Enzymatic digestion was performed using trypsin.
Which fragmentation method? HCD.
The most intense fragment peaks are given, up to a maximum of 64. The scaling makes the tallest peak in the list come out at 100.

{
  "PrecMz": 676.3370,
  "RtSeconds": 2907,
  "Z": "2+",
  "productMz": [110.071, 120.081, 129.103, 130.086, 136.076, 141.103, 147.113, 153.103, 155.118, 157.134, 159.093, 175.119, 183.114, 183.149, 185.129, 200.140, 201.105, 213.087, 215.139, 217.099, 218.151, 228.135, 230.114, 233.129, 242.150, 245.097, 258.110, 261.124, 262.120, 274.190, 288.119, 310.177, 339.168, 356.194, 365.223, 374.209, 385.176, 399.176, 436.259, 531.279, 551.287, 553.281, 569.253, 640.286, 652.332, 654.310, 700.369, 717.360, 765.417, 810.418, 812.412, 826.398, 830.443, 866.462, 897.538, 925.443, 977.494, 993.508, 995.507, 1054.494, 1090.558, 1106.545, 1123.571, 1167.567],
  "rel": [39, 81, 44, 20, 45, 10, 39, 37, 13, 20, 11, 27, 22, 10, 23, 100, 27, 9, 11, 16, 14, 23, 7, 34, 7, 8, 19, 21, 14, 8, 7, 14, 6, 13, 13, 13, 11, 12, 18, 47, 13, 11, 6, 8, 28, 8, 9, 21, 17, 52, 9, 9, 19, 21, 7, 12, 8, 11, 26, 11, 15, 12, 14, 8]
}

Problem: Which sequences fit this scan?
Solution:
  FNPYLWPTGEK	0.99

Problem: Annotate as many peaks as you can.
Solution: 147.11 (y1); 531.28 (y5); 717.36 (y6); 830.44 (y7); 993.51 (y8); 1090.56 (y9); 262.12 (b2); 129.10 (y1-H2O); 130.09 (y1-NH3); 288.12 (TGE internal); 374.21 (PYL internal); 385.18 (PTGE internal); 120.08 (imm. F); 136.08 (imm. Y); 159.09 (imm. W)
Likely also present: NLQETLTDAFAK (2+, m/z 675.85): 218.15 (y2); 228.14 (b2); 356.19 (b3); 436.26 (y4); 551.29 (y5); 652.33 (y6); 765.42 (y7); 866.46 (y8); 995.51 (y9); 1123.57 (y10)